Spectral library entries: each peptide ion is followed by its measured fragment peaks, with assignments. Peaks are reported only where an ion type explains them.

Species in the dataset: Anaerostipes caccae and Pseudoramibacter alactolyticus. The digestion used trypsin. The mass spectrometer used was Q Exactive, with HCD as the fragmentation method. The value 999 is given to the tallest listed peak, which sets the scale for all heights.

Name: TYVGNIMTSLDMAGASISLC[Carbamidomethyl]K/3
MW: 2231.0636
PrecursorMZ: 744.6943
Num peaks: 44
173.128 87 internal SL-CO
201.123 79 internal SL
219.079 50 internal DM-CO
229.118 34 internal LD
237.123 422 a2
247.074 49 internal DM
265.118 284 b2
271.141 63 internal VGN
285.157 39 internal GNI
289.132 38 y2-H2O
307.143 368 y2
316.152 68 internal SLD
361.152 42 internal SLC[Carbamidomethyl]
364.187 50 b3
417.198 75 internal TSLD
420.227 144 y3
489.247 36 y4-H2O
507.260 443 y4
517.245 56 b5-H2O
518.226 86 b5-NH3
535.252 87 b5
603.318 40 y5-NH3
620.342 245 y5
630.327 99 b6-H2O
631.307 110 b6-NH3
648.335 243 b6
707.376 366 y6
761.366 47 b7-H2O
762.347 100 b7-NH3
778.412 177 y7
817.418 36 y8-H2O
835.434 999 y8
862.415 36 b8-H2O
880.431 51 b8
906.471 413 y9
949.441 72 b9-H2O
967.464 31 b9
1037.511 152 y10
1062.535 37 b10-H2O
1152.538 203 y11
1178.548 30 b11-NH3
1195.568 279 b11
1265.625 32 y12
1352.660 39 y13
Estimated confidence: near certain

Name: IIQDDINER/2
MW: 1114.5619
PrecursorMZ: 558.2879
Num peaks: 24
84.045 57 Imm-E-H2O
86.097 999 Imm-L/I
87.056 24 Imm-N
101.071 103 Imm-Q
102.055 29 Imm-E
158.092 20 y1-NH3
175.119 127 y1
199.180 389 a2
227.176 78 b2
228.135 32 internal IN
242.149 27 internal IQ
244.092 20 internal QD
304.162 38 y2
401.179 31 y3-NH3
418.204 58 y3
436.202 70 y7-H2O(2+)
436.693 22 y7-NH3(2+)
531.288 93 y4
646.317 136 y5
761.342 185 y6
871.382 61 y7-H2O
872.372 87 y7-NH3
889.401 345 y7
984.473 20 y8-H2O
Estimated confidence: near certain

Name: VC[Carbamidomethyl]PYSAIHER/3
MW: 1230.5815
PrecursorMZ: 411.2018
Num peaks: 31
86.097 485 Imm-L/I
102.055 57 Imm-E
110.072 148 Imm-H
133.043 169 Imm-C(cam)
136.076 300 Imm-Y
157.134 282 internal AI-CO
175.119 333 y1
185.129 59 internal AI
221.114 43 y3(2+)
232.112 184 a2
233.129 698 internal PY-CO
260.107 209 b2
261.124 185 internal PY
304.162 102 y2
324.836 73 y8(3+)
348.154 85 internal PYS
356.691 90 y6(2+)
419.192 49 internal PYSA
421.153 37 internal C[Carbamidomethyl]PY
424.194 80 y3-NH3
438.223 96 y7(2+)
441.221 271 y3
477.744 47 y8-H2O(2+)
486.749 194 y8(2+)
554.305 157 y4
625.341 196 y5
694.362 39 y6-H2O
695.355 60 y6-NH3
712.374 999 y6
858.419 46 y7-NH3
875.438 566 y7
Estimated confidence: near certain

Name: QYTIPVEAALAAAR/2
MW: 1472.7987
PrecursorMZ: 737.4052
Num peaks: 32
102.055 20 Imm-E
136.075 79 Imm-Y
157.133 40 internal AL-CO
169.134 50 internal PV-CO
175.119 56 y1
185.128 47 internal AL
187.144 15 internal TI-CO
197.128 33 internal PV
215.140 17 internal TI
264.133 110 a2
274.117 35 b2-H2O
275.101 44 b2-NH3
292.129 132 b2
326.170 24 internal PVE
375.166 232 b3-H2O
376.147 85 b3-NH3
388.228 24 y4
393.176 125 b3
397.207 16 internal PVEA
468.242 17 internal PVEAA
484.776 26 y10(2+)
488.247 49 b4-H2O
501.310 17 y5
572.349 25 y6
581.329 24 internal PVEAAL
643.383 41 y7
728.392 29 precursor-H2O(2+)
772.430 76 y8
871.495 29 y9
968.552 999 y10
1081.631 60 y11
1182.683 134 y12
Estimated confidence: near certain